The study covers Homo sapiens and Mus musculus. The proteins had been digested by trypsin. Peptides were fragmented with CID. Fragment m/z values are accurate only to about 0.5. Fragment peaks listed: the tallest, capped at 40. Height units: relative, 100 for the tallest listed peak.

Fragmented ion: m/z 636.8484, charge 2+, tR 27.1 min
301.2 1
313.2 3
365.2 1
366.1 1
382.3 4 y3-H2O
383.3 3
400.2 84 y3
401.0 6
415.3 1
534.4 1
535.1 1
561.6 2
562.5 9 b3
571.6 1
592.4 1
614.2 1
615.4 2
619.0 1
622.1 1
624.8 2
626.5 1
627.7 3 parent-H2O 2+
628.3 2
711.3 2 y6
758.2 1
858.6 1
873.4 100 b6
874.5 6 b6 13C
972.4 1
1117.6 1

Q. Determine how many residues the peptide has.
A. 9 residues in total.

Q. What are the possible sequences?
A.
- (tmt)-ANFPVDPQR - firm

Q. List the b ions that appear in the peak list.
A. b3 and b6.

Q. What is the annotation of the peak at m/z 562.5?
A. m/z 562.5 is b3: the first 3 residues (ANF), charge 1+.